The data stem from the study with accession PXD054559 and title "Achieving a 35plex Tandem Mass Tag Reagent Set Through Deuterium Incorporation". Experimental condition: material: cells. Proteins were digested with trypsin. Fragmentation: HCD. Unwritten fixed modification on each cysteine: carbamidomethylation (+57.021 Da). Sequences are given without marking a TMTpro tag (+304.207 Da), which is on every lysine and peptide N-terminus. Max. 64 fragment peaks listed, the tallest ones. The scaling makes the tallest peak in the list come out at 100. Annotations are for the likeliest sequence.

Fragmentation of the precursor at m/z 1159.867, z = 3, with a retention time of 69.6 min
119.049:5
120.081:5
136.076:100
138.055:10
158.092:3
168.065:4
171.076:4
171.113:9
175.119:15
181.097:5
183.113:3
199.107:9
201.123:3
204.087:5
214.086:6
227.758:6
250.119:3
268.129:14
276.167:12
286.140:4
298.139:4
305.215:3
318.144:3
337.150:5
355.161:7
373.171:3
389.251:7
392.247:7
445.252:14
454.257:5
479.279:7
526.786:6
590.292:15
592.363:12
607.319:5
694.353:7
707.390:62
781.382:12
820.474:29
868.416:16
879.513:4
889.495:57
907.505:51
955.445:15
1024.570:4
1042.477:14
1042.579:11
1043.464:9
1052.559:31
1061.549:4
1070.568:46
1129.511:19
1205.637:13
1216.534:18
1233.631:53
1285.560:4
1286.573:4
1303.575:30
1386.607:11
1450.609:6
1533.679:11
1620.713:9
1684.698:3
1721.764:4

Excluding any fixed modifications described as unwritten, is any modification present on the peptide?
Yes, this peptide has oxidation on M17 and dioxidation on W26.

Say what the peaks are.
* 120.081 = Imm-F
* 136.076 = Imm-Y
* 158.092 = y1-NH3
* 171.113 = internal PT-CO
* 175.119 = y1
* 181.097 = internal PT-H2O
* 183.113 = internal SL-H2O
* 199.107 = internal PT
* 201.123 = internal SL
* 268.129 = internal PTS-H2O
* 276.167 = y2
* 286.140 = internal PTS
* 305.215 = tag ion
* 373.171 = internal PTSS
* 389.251 = y3
* 392.247 = b1
* 479.279 = b2
* 590.292 = y4-NH3
* 592.363 = b3
* 607.319 = y4
* 694.353 = y5
* 707.390 = b4
* 781.382 = y6
* 820.474 = b5
* 868.416 = y7
* 879.513 = a6
* 889.495 = b6-H2O
* 907.505 = b6
* 955.445 = y8
* 1042.477 = y9
* 1042.579 = a7
* 1052.559 = b7-H2O
* 1070.568 = b7
* 1129.511 = y10
* 1205.637 = a8
* 1216.534 = y11
* 1233.631 = b8
* 1285.560 = y12-H2O
* 1286.573 = y12-H2O 13C
* 1303.575 = y12
* 1386.607 = y13-CH4SO
* 1450.609 = y13
* 1533.679 = y14-CH4SO
* 1620.713 = y15-CH4SO
* 1684.698 = y15
* 1721.764 = y16-CH4SO

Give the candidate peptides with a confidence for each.
SSLDLSYYPTSSSTSFM(ox)SSSSSSSSW(diox)LTR
Match confidence: high, 90%

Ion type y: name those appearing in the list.
y1, y2, y3, y4, y5, y6, y7, y8, y9, y10, y11, y12, y13 and y15.

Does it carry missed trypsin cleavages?
None present.

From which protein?
Emerin (EMD, P50402), residues 175 to 203.